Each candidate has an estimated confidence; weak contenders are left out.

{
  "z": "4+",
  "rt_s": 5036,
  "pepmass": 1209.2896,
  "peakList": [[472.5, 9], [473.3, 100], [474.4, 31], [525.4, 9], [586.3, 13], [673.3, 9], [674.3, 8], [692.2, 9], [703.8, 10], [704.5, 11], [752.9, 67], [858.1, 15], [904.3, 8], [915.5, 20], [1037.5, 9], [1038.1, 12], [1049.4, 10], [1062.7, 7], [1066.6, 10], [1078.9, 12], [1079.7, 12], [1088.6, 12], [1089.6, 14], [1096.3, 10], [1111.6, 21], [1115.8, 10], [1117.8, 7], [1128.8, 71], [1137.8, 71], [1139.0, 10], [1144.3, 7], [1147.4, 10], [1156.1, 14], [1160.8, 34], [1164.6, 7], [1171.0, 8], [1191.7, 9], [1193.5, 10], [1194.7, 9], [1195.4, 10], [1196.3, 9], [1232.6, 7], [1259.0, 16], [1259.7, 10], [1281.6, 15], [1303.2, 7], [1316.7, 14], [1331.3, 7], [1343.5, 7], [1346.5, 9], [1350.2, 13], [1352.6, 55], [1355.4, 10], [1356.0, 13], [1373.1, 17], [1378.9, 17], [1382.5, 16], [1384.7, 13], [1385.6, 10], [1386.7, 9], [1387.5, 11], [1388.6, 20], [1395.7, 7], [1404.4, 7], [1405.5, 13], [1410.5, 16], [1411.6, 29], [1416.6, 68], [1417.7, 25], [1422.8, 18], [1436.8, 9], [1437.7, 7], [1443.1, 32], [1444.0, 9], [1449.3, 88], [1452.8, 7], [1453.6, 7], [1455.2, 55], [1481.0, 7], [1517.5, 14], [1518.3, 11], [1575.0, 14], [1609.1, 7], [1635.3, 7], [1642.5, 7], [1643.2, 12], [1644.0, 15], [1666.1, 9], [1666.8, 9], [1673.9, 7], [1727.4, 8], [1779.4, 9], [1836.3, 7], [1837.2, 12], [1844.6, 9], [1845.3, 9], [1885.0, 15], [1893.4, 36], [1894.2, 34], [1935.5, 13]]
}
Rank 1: [+229.1629]-YVES[+79.9663]DDEK[+229.1629]PLDDETVNEDASNENS[+79.9663]ENDITM[+15.9949]QSLPK[+229.1629] (low); else [+229.1629]-YVES[+79.9663]DDEK[+229.1629]PLDDETVNEDASNENSENDIT[+79.9663]M[+15.9949]QSLPK[+229.1629] (very low); else [+229.1629]-YVES[+79.9663]DDEK[+229.1629]PLDDETVNEDASNENSENDITM[+15.9949]QS[+79.9663]LPK[+229.1629] (very low); else [+229.1629]-YVES[+79.9663]DDEK[+229.1629]PLDDETVNEDAS[+79.9663]NENSENDITM[+15.9949]QSLPK[+229.1629] (very low)
The fragments leave the site open.
Taxon: Homo sapiens
Observed mass: 4833.129 Da
Ion assignments (best match): y2 at 473.3, y3 at 586.3, y4 at 673.3, y16 2+ at 1066.6, y27 2+ at 1666.1, y32 3+ at 1405.5, b7 at 1147.4, b10 2+ at 858.1, b11 2+ at 915.5, b13 2+ at 1037.5, b15 2+ at 1137.8, b17 2+ at 1259.0, b18 2+ at 1316.7, b19 2+ at 1352.6, b20 2+ at 1395.7, b21 2+ at 1452.8, b22 2+ at 1517.5, b26 2+ at 1779.4, b27 2+ at 1837.2, b28 2+ at 1893.4, b8-H3PO4 2+ at 703.8, b19-H3PO4 2+ at 1303.2, y7 2+ or b7-H3PO4 2+ at 525.4, b7-H3PO4 or y7 at 1049.4, y28 2+ or b28-H3PO4 2+ at 1844.6, y2 13C at 474.4

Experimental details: Sample species: Homo sapiens. Proteins were cut into peptides with trypsin. MS/MS on Orbitrap Fusion Lumos, fragmentation by CID. Fragment tolerance: 0.5 m/z.